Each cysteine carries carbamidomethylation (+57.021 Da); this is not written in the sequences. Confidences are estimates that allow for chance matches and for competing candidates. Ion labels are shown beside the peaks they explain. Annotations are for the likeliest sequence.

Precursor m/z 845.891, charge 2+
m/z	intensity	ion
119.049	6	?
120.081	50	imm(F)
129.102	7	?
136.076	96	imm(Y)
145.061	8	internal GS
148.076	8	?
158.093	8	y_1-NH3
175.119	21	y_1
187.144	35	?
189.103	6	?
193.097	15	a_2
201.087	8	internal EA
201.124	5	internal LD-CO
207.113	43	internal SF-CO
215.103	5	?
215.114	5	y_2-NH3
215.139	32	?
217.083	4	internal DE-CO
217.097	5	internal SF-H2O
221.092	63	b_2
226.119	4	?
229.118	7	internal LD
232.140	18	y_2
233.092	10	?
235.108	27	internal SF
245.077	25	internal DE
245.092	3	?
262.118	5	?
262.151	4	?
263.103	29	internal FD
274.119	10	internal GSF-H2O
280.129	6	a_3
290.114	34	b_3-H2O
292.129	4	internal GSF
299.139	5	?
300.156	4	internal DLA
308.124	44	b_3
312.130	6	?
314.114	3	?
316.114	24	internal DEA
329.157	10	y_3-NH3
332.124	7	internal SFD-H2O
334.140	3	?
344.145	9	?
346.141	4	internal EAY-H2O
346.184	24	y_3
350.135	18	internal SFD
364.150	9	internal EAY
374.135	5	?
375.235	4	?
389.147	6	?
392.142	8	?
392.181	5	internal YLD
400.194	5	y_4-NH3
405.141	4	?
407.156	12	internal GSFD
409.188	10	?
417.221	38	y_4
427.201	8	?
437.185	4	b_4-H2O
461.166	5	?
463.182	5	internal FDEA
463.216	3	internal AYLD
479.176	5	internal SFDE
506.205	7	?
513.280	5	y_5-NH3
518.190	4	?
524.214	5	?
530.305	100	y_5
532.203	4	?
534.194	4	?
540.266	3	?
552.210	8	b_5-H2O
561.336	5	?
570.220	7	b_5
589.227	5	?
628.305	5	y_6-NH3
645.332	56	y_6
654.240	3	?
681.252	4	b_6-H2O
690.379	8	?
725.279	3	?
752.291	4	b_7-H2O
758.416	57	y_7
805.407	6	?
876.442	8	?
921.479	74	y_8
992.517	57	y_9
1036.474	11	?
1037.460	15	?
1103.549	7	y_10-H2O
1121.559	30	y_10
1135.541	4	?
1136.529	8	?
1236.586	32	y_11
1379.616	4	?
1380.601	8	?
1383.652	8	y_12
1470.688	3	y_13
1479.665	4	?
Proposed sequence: YGSFDEAYLDLANGR [confident]
PTMs: none; Calculated mass: 1689.7635 Da; Bond coverage: 13 of 14; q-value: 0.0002

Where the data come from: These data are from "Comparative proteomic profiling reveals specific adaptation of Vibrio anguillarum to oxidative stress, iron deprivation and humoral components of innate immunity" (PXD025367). The sample was taken from Vibrio anguillarum. The digestion used trypsin. The fragmentation method was HCD, and the measurements were made on Q Exactive.